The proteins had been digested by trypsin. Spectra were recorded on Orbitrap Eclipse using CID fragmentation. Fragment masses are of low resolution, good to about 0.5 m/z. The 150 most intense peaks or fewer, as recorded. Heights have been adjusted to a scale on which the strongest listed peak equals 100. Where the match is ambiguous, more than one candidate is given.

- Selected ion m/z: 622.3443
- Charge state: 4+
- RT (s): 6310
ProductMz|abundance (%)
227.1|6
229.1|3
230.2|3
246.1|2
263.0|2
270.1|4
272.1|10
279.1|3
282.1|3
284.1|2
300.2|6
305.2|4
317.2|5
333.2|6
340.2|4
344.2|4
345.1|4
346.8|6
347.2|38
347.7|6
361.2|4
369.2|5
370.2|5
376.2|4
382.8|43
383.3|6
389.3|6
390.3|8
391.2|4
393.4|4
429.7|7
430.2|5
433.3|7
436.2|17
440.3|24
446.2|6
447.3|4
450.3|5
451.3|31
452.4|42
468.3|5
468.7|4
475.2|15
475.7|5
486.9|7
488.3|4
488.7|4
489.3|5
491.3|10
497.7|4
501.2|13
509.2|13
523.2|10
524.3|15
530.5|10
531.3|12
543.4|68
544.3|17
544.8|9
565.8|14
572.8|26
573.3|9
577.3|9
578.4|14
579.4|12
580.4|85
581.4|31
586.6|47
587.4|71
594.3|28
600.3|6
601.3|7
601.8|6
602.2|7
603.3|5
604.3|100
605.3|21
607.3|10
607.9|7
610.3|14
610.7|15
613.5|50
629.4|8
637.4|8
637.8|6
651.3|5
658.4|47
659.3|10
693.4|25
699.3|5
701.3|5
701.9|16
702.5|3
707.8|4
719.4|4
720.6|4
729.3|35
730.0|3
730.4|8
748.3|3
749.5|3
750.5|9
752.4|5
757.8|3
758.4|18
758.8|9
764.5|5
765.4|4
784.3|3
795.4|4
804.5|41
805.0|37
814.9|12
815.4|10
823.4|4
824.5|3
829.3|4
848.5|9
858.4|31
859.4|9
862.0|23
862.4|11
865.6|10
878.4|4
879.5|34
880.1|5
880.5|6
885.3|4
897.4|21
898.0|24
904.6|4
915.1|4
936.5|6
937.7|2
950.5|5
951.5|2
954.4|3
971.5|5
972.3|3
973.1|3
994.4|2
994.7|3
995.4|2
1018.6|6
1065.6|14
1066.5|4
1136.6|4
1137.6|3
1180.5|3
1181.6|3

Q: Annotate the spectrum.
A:
- 246.1: y2
- 317.2: y3
- 446.2: y4
- 543.4: y5
- 272.1: y5++
- 658.4: y6
- 729.3: y7
- 858.4: y8
- 971.5: y9
- 607.3: y11++
- 804.5: y15++
- 862.0: y16++
- 897.4: y17++
- 376.2: b1
- 433.3: b2
- 580.4: b3
- 764.5: b5
- 382.8: b5++
- 701.9: b11++
- 758.4: b12++
- 814.9: b13++
- 879.5: b6 or b14++
- 544.3: y5 M+1
- 581.4: b3 M+1
- 659.3: y6 M+1
- 859.4: y8 M+1
- 972.3: y9 M+1

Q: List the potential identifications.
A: (tmtpro)-AGFIADPAILELIEADPEAAR (confidence 0.99)